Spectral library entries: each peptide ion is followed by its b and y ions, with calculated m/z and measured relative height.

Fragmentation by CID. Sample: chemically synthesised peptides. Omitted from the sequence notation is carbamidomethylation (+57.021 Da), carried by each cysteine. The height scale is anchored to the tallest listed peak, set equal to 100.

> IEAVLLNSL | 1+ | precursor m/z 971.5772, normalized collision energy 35
mz 639.408 intensity 100 b6
mz 840.483 intensity 85 b8
mz 526.324 intensity 81 b5
mz 753.451 intensity 48 b7
mz 559.345 intensity 33 y5
mz 413.239 intensity 22 b4
mz 729.451 intensity 17 y7
mz 658.413 intensity 13 y6
mz 314.171 intensity 7 b3
mz 446.261 intensity 6 y4
mz 333.177 intensity 3 y3
mz 858.493 intensity 2 y8

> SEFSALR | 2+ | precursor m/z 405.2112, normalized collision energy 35
mz 593.341 intensity 100 y5
mz 217.082 intensity 46 b2
mz 446.272 intensity 20 y4
mz 364.150 intensity 10 b3
mz 359.240 intensity 5 y3
mz 297.174 intensity 4 y5 2+
mz 288.203 intensity 3 y2
mz 451.182 intensity 2 b4
mz 175.119 intensity 2 y1
mz 635.304 intensity 1 b6
mz 522.219 intensity 1 b5
mz 361.695 intensity 1 y6 2+
mz 722.383 intensity 1 y6
mz 223.640 intensity 1 y4 2+

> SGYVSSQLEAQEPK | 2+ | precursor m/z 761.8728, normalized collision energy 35
mz 1116.553 intensity 100 y10
mz 1150.537 intensity 64 b11
mz 701.346 intensity 54 y6
mz 1279.580 intensity 54 b12
mz 572.304 intensity 53 y5
mz 1029.521 intensity 48 y9
mz 814.430 intensity 48 y7
mz 951.442 intensity 31 b9
mz 822.399 intensity 27 b8
mz 308.124 intensity 27 b3
mz 373.208 intensity 23 y3
mz 942.489 intensity 23 y8
mz 244.166 intensity 21 y2
mz 1022.479 intensity 21 b10
mz 407.193 intensity 19 b4
mz 501.267 intensity 18 y4
mz 608.314 intensity 17 y11 2+
mz 709.315 intensity 17 b7
mz 1215.622 intensity 17 y11
mz 689.846 intensity 10 y12 2+
mz 494.225 intensity 10 b5
mz 581.257 intensity 4 b6
mz 515.264 intensity 2 y9 2+
mz 558.780 intensity 1 y10 2+
mz 1376.633 intensity 1 b13
mz 718.357 intensity 1 y13 2+
mz 1378.685 intensity 1 y12

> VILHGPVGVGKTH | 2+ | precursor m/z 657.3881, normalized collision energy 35
mz 851.473 intensity 100 y9
mz 494.770 intensity 74 y10 2+
mz 551.312 intensity 73 y11 2+
mz 794.452 intensity 42 y8
mz 872.535 intensity 37 b9
mz 598.331 intensity 35 y6
mz 463.303 intensity 34 b4
mz 442.241 intensity 30 y4
mz 1057.652 intensity 30 b11
mz 716.445 intensity 22 b7
mz 520.324 intensity 22 b5
mz 988.532 intensity 21 y10
mz 607.854 intensity 19 y12 2+
mz 1158.699 intensity 12 b12
mz 579.853 intensity 11 b12 2+
mz 257.124 intensity 9 y2
mz 929.557 intensity 9 b10
mz 1101.616 intensity 9 y11
mz 541.309 intensity 7 y5
mz 426.240 intensity 5 y9 2+
mz 213.160 intensity 5 b2
mz 385.219 intensity 2 y3
mz 529.329 intensity 1 b11 2+
mz 1214.700 intensity 1 y12
mz 326.244 intensity 1 b3

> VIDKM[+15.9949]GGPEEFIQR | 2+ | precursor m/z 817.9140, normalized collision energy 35
mz 1032.511 intensity 100 y9
mz 654.324 intensity 65 y11 2+
mz 711.838 intensity 61 y12 2+
mz 1179.546 intensity 59 y10
mz 918.468 intensity 36 y7
mz 563.330 intensity 34 y4
mz 975.489 intensity 31 y8
mz 692.373 intensity 25 y5
mz 603.317 intensity 16 b5
mz 456.282 intensity 14 b4
mz 1072.498 intensity 12 b10
mz 416.262 intensity 12 y3
mz 768.380 intensity 10 y13 2+
mz 717.360 intensity 10 b7
mz 660.339 intensity 10 b6
mz 1332.650 intensity 8 b12
mz 303.178 intensity 8 y2
mz 943.455 intensity 8 b9
mz 1460.709 intensity 7 b13
mz 328.187 intensity 6 b3
mz 1219.566 intensity 6 b11
mz 1422.668 intensity 6 y12
mz 590.277 intensity 3 y10 2+
mz 1307.641 intensity 2 y11
mz 488.248 intensity 1 y8 2+
mz 730.858 intensity 1 b13 2+
mz 407.710 intensity 1 b8 2+
mz 472.231 intensity 1 b9 2+
mz 610.287 intensity 1 b11 2+
mz 666.829 intensity 1 b12 2+
mz 536.753 intensity 1 b10 2+
mz 359.184 intensity 1 b7 2+

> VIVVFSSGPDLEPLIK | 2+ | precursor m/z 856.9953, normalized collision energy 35
mz 470.334 intensity 100 y4
mz 1243.657 intensity 90 b12
mz 981.562 intensity 87 y9
mz 924.540 intensity 86 y8
mz 1155.626 intensity 53 y11
mz 1068.594 intensity 38 y10
mz 1302.694 intensity 38 y12
mz 599.376 intensity 36 y5
mz 1114.614 intensity 30 b11
mz 789.451 intensity 26 b8
mz 1566.878 intensity 24 b15
mz 558.365 intensity 18 b5
mz 750.919 intensity 12 y14 2+
mz 701.385 intensity 11 y13 2+
mz 312.228 intensity 11 b3
mz 732.429 intensity 10 b7
mz 411.297 intensity 9 b4
mz 1401.762 intensity 8 y13
mz 645.397 intensity 7 b6
mz 712.460 intensity 5 y6
mz 1453.794 intensity 5 b14
mz 1001.530 intensity 3 b10
mz 651.851 intensity 3 y12 2+
mz 1500.831 intensity 3 y14
mz 260.197 intensity 2 y2
mz 373.281 intensity 1 y3
mz 1340.710 intensity 1 b13
mz 578.316 intensity 1 y11 2+
mz 827.487 intensity 1 y7
mz 534.800 intensity 1 y10 2+
mz 807.461 intensity 1 y15 2+
mz 886.503 intensity 1 b9
mz 1613.915 intensity 1 y15

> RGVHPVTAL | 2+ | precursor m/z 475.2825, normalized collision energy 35
mz 409.735 intensity 100 b8 2+
mz 450.257 intensity 85 b4
mz 374.217 intensity 57 b7 2+
mz 646.378 intensity 55 b6
mz 500.308 intensity 41 y5
mz 323.693 intensity 37 b6 2+
mz 304.187 intensity 14 y3
mz 747.426 intensity 5 b7
mz 274.159 intensity 4 b5 2+
mz 203.139 intensity 4 y2
mz 818.463 intensity 3 b8
mz 313.198 intensity 3 b3
mz 637.367 intensity 2 y6
mz 547.310 intensity 1 b5
mz 225.632 intensity 1 b4 2+
mz 403.255 intensity 1 y4
mz 214.130 intensity 1 b2
mz 793.457 intensity 1 y8
mz 319.187 intensity 1 y6 2+
mz 397.232 intensity 1 y8 2+
mz 736.435 intensity 1 y7

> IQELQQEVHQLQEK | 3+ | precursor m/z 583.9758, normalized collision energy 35
mz 754.889 intensity 100 y12 2+
mz 818.918 intensity 12 y13 2+
mz 690.367 intensity 8 y11 2+
mz 242.150 intensity 7 b2
mz 633.826 intensity 4 y10 2+
mz 371.193 intensity 3 b3
mz 569.796 intensity 3 y9 2+
mz 782.416 intensity 2 y6
mz 441.246 intensity 1 y7 2+
mz 505.767 intensity 1 y8 2+
mz 645.357 intensity 1 y5
mz 391.711 intensity 1 y6 2+
mz 484.277 intensity 1 b4
mz 802.407 intensity 1 b13 2+
mz 517.298 intensity 1 y4
mz 737.886 intensity 1 b12 2+
mz 869.436 intensity 1 b7
mz 881.484 intensity 1 y7
mz 612.335 intensity 1 b5
mz 617.315 intensity 1 b10 2+
mz 1105.564 intensity 1 b9
mz 1010.527 intensity 1 y8
mz 404.214 intensity 1 y3
mz 1233.622 intensity 1 b10
mz 1138.585 intensity 1 y9
mz 740.394 intensity 1 b6
mz 553.285 intensity 1 b9 2+
mz 276.155 intensity 1 y2
mz 673.857 intensity 1 b11 2+
mz 968.505 intensity 1 b8
mz 259.153 intensity 1 y4 2+
mz 1346.706 intensity 1 b11
mz 1474.765 intensity 1 b12
mz 1266.644 intensity 1 y10

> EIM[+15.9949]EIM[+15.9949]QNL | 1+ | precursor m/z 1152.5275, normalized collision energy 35
mz 1021.433 intensity 100 b8
mz 521.239 intensity 66 y4
mz 907.390 intensity 62 b7
mz 779.331 intensity 49 b6
mz 910.401 intensity 38 y7
mz 632.296 intensity 31 b5
mz 390.169 intensity 25 b3
mz 519.212 intensity 14 b4
mz 634.323 intensity 12 y5
mz 763.365 intensity 9 y6
mz 1023.485 intensity 4 y8
mz 374.203 intensity 3 y3

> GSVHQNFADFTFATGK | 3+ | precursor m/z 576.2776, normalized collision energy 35
mz 886.430 intensity 100 y8
mz 624.335 intensity 84 y6
mz 523.287 intensity 62 y5
mz 478.715 intensity 62 b9 2+
mz 771.404 intensity 58 y7
mz 479.237 intensity 49 y9 2+
mz 552.772 intensity 48 y10 2+
mz 386.205 intensity 45 y7 2+
mz 957.468 intensity 40 y9
mz 552.249 intensity 35 b10 2+
mz 602.773 intensity 29 b11 2+
mz 376.219 intensity 25 y4
mz 385.683 intensity 24 b7 2+
mz 841.395 intensity 20 b8
mz 711.826 intensity 20 b13 2+
mz 762.349 intensity 19 b14 2+
mz 956.422 intensity 18 b9
mz 770.358 intensity 15 b7
mz 676.307 intensity 13 b12 2+
mz 305.182 intensity 10 y3
mz 443.719 intensity 9 y8 2+
mz 623.290 intensity 8 b6
mz 791.886 intensity 5 y14 2+
mz 790.860 intensity 4 b15 2+
mz 204.134 intensity 4 y2
mz 381.188 intensity 4 b4
mz 509.247 intensity 4 b5
mz 1103.490 intensity 2 b10
mz 262.147 intensity 2 y5 2+
mz 1104.536 intensity 2 y10
mz 742.352 intensity 2 y13 2+
mz 673.822 intensity 2 y12 2+
mz 609.793 intensity 1 y11 2+
mz 1204.538 intensity 1 b11
mz 191.098 intensity 1 b4 2+
mz 835.402 intensity 1 y15 2+
mz 244.129 intensity 1 b3
mz 312.148 intensity 1 b6 2+
mz 188.613 intensity 1 y4 2+
mz 1218.579 intensity 1 y11
mz 255.127 intensity 1 b5 2+
mz 1422.644 intensity 1 b13

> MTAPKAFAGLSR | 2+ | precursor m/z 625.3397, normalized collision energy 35
mz 473.777 intensity 100 y9 2+
mz 721.399 intensity 85 y7
mz 946.547 intensity 84 y9
mz 509.296 intensity 78 y10 2+
mz 650.362 intensity 47 y6
mz 559.819 intensity 24 y11 2+
mz 425.251 intensity 23 y8 2+
mz 503.294 intensity 19 y5
mz 849.494 intensity 16 y8
mz 432.257 intensity 14 y4
mz 1017.584 intensity 14 y10
mz 600.317 intensity 9 b6
mz 1118.632 intensity 5 y11
mz 747.386 intensity 4 b7
mz 818.423 intensity 4 b8
mz 375.235 intensity 3 y3
mz 529.280 intensity 3 b5
mz 1075.560 intensity 3 b11
mz 262.151 intensity 3 y2
mz 233.095 intensity 3 b2
mz 988.528 intensity 2 b10
mz 304.133 intensity 2 b3
mz 401.185 intensity 1 b4
mz 875.444 intensity 1 b9
mz 538.284 intensity 1 b11 2+
mz 494.768 intensity 1 b10 2+
mz 300.662 intensity 1 b6 2+
mz 361.203 intensity 1 y7 2+
mz 438.226 intensity 1 b9 2+
mz 175.119 intensity 1 y1
mz 374.197 intensity 1 b7 2+

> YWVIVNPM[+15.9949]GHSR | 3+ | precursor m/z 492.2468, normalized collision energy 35
mz 563.295 intensity 100 y10 2+
mz 350.150 intensity 28 b2
mz 513.761 intensity 17 y9 2+
mz 457.219 intensity 8 y8 2+
mz 449.218 intensity 6 b3
mz 407.685 intensity 5 y7 2+
mz 656.335 intensity 4 y11 2+
mz 700.320 intensity 2 y6
mz 562.302 intensity 2 b4
mz 607.295 intensity 1 b10 2+
mz 456.231 intensity 1 y4
mz 661.371 intensity 1 b5
mz 814.362 intensity 1 y7
mz 399.210 intensity 1 y3
mz 913.431 intensity 1 y8
mz 175.119 intensity 1 y1
mz 775.414 intensity 1 b6
mz 262.151 intensity 1 y2
mz 603.267 intensity 1 y5
mz 650.811 intensity 1 b11 2+
mz 200.109 intensity 1 y3 2+
mz 302.137 intensity 1 y5 2+
mz 872.466 intensity 1 b7